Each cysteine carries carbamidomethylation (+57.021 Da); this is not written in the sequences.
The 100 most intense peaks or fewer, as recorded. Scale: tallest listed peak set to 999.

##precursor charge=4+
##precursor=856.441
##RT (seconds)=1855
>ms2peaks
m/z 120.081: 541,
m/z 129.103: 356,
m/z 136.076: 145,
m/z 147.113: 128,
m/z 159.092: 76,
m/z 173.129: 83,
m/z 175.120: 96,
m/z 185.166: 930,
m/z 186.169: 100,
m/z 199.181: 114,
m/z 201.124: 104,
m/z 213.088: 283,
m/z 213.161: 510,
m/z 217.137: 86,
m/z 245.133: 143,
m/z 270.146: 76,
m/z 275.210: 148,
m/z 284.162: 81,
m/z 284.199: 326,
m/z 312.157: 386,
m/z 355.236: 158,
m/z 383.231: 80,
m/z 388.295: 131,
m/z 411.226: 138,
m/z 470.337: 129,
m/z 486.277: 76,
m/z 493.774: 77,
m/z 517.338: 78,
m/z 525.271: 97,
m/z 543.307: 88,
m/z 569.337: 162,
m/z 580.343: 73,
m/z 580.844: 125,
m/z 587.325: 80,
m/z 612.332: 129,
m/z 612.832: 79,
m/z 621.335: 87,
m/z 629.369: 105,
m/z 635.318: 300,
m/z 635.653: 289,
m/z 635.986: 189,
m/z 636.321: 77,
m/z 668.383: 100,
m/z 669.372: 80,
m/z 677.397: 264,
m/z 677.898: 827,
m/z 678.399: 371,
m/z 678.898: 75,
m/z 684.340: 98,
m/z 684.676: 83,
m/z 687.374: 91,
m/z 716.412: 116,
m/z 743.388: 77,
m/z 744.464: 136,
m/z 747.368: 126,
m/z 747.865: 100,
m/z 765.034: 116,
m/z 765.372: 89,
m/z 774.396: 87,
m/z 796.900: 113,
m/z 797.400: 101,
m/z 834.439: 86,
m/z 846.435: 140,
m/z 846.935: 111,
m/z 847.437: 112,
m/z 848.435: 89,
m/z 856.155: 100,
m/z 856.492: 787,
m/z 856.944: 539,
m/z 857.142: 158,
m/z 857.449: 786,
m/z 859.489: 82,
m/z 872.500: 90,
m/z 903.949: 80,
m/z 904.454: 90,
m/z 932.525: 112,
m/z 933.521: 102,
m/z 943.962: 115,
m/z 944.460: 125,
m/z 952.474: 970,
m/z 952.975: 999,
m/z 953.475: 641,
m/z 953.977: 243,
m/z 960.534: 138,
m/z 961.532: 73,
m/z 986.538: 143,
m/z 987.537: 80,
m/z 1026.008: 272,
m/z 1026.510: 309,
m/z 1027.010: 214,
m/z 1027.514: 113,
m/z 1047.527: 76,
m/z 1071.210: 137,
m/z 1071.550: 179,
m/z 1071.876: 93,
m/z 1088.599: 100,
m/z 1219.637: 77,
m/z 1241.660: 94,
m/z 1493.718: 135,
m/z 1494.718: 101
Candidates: {"VIAAMTVGKDVSSLFPDVVNCMQTDNLELKK": "firm"}
Formula: C148H248N38O48S3
Theoretical neutral mass: 3421.7295 Da
Backbone bonds with an ion: 22 of 30
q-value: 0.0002
Taxon: Mus musculus
Precursor neutral mass: 3421.735 Da
Order not shown by the fragments: V1-I2, V7-D10, S12-L14, N20-C21, N26-L27
Peak assignments: 147.113: y1; 275.210: y2; 388.295: y3; 517.338: y4; 744.464: y6; 859.489: y7; 960.534: y8; 1088.599: y9; 1219.637: y10; 1493.718: y12; 747.368: y12²⁺; 796.900: y13²⁺; 846.435: y14²⁺; 903.949: y15²⁺; 952.474: y16²⁺; 635.318: y16³⁺; 1026.008: y17²⁺; 684.340: y17³⁺; 213.161: b2; 284.199: b3; 355.236: b4; 486.277: b5; 587.325: b6; 986.538: b10; 493.774: b10²⁺; 543.307: b11²⁺; 129.103: y1-H2O; 943.962: y16-NH3²⁺; 668.383: b7-H2O; 1241.660: b13-H2O; 621.335: b13-H2O²⁺; 185.166: a2; 173.129: int. TV-CO; 201.124: int. TV; 213.088: int. PD; 312.157: int. PDV; 411.226: int. PDVV; 525.271: int. PDVVN; 120.081: imm F; 186.169: a2 isotope; 635.653: y16³⁺ isotope; 635.986: y16³⁺ 2nd isotope; 636.321: y16³⁺ 3rd isotope; 684.676: y17³⁺ isotope; 747.865: y12²⁺ isotope; 797.400: y13²⁺ isotope; 846.935: y14²⁺ isotope; 847.437: y14²⁺ 2nd isotope; 904.454: y15²⁺ isotope; 944.460: y16-NH3²⁺ isotope; 952.975: y16²⁺ isotope; 953.475: y16²⁺ 2nd isotope; 953.977: y16²⁺ 3rd isotope; 961.532: y8 isotope; 987.537: b10 isotope; 1026.510: y17²⁺ isotope; 1027.010: y17²⁺ 2nd isotope; 1027.514: y17²⁺ 3rd isotope; 1494.718: y12 isotope

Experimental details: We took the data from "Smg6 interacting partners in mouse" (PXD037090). Sample from Mus musculus. The sample was digested using trypsin. Spectra were acquired by HCD fragmentation; the instrument was LTQ Orbitrap Elite.